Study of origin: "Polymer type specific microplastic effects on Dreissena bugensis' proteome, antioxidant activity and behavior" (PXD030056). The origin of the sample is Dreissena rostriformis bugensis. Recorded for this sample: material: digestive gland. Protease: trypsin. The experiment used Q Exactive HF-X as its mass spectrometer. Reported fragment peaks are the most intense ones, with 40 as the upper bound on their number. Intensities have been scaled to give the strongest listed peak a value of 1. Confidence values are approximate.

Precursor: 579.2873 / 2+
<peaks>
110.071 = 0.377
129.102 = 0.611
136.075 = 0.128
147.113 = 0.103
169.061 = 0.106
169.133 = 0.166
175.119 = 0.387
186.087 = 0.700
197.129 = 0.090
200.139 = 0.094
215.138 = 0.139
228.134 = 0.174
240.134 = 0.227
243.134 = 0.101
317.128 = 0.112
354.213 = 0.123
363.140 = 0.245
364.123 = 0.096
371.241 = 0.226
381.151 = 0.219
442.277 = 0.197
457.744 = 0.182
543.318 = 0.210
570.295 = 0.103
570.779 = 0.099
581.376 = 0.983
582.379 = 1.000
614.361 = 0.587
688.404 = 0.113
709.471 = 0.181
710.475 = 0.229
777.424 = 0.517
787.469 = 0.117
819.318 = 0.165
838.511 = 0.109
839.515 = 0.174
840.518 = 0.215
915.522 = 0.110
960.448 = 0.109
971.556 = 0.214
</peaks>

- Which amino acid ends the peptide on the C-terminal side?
  Arginine, written R.

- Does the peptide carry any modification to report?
  No, there is none to report.

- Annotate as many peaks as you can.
  - y1, 175.119
- y4, 442.277
- y6, 614.361
- y7, 777.424
- y8^2, 457.744
- b3, 381.151
- b3-H2O, 363.140
- b3-NH3, 364.123
- precursor-NH3^2, 570.779
- H immonium, 110.071
- Y immonium, 136.075

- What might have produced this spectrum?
  ENHYATPLGR [99%]

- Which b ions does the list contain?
  b3.

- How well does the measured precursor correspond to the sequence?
  The mass error is -2.1 ppm, as the calculated m/z is 579.2885.